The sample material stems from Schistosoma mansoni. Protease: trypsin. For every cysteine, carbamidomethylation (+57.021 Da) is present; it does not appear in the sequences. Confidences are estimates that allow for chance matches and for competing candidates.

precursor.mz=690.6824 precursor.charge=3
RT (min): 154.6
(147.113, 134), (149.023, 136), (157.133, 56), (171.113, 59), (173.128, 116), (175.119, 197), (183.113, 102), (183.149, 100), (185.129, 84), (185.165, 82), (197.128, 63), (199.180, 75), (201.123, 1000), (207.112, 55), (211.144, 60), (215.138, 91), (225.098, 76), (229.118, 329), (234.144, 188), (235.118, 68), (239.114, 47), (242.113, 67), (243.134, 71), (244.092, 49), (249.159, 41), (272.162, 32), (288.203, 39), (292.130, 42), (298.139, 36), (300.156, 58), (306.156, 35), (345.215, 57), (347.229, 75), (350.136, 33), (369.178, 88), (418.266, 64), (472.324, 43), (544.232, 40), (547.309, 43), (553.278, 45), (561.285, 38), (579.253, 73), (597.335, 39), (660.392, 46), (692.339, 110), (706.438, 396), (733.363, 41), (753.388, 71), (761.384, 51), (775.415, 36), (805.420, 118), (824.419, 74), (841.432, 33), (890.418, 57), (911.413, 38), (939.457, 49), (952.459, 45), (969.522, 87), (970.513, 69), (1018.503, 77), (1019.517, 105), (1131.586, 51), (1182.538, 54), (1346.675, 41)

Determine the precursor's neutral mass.
2069.025 Da; that is (m/z − 1.00728) times 3.

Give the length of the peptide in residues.
Length: 19 residues.

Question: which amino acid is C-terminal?
Lysine (K)

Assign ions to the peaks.
  147.11 y1 +K
  234.14 y2 +S
  347.23 y3 +L
  418.27 y4 +A
  547.31 y5 +E
  660.39 y6 +L
  775.42 y7 +D
  1018.50 y9 +QD
  1131.59 y10 +L
  1346.68 y12 +TN
  229.12 b2 +DL
  300.16 b3 +A
  939.46 b9
  733.36 y13-H2O^2
  369.18 b4-H2O
  201.12 a2
  272.16 a3
  157.13 internal LA-CO
  185.13 internal LA
  215.14 internal LE-CO
  225.10 internal SH
  239.11 internal HT
  243.13 internal LE
  244.09 internal QD

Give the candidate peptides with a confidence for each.
DLASLSHTNLQDDLEALSK
Est. probability: 99%
Close rivals: none close